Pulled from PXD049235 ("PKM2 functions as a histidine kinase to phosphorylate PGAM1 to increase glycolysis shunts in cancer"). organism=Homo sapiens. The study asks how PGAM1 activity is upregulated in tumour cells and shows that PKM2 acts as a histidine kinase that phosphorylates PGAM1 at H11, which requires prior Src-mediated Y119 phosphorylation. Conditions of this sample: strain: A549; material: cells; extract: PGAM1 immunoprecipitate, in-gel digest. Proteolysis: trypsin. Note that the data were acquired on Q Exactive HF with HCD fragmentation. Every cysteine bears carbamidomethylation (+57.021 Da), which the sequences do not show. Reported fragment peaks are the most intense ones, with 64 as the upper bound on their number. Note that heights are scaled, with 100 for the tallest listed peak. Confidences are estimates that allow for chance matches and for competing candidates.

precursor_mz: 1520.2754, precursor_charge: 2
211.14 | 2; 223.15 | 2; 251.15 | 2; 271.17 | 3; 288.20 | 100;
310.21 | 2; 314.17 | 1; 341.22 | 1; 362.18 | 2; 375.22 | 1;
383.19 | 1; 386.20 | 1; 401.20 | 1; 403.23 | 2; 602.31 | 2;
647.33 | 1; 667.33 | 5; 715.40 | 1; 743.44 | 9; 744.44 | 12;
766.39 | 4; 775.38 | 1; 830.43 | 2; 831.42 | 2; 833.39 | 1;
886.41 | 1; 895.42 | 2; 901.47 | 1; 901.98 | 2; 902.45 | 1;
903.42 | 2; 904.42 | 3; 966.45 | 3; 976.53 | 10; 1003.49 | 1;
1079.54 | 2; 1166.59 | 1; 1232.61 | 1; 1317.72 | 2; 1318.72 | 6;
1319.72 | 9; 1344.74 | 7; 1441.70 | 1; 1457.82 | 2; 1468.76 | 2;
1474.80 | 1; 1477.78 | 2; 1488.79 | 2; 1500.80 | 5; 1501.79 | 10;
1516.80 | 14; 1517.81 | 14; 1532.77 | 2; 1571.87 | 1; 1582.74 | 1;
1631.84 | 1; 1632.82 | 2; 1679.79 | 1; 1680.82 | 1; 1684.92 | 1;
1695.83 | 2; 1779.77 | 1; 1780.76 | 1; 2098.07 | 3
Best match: HLEGLSEEAIM[Oxidation]ELNLPTGIPIVYELDK
How sure: very likely
Modifications: oxidation on M11
Molecular formula: C136H219N31O45S
Calculated mass: 3038.5522 Da
Explained intensity: 16%
Cleavages seen: 11 of 26
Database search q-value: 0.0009
Source protein: Phosphoglycerate mutase 1 (PGAM1, P18669)
Neutral mass: 3038.536 Da
Order not shown by the fragments: H1-L2, E3-E8, M11-L13, P16-I19, P20-I21, Y23-E24, L25-K27
Annotated peaks:
976.53  y8
1344.74  y12
667.33  y5
766.39  y6
966.45  b9
1695.83  b15
895.42  b8
362.18  b3-H2O
1079.54  b10
1457.82  y13
223.15  a2
251.15  b2
375.22  y3
1582.74  b14
1571.87  y14